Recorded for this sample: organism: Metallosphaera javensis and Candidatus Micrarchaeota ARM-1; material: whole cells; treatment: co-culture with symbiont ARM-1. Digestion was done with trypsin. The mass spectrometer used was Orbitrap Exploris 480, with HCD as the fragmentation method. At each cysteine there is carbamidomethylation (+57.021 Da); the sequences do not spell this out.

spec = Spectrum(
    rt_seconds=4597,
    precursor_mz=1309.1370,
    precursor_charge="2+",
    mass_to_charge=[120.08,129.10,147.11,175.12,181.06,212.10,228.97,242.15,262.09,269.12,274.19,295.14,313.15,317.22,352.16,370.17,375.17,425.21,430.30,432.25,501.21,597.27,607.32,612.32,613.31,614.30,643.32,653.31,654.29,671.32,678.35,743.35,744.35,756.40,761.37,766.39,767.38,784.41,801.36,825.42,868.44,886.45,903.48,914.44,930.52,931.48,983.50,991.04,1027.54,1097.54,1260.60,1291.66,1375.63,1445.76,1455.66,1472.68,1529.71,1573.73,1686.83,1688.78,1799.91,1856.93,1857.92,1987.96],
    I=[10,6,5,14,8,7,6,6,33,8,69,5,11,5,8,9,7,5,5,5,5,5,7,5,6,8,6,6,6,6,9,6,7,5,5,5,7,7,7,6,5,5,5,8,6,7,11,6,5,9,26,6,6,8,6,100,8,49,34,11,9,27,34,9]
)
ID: no peptide assigned
Precursor neutral mass: 2616.259 Da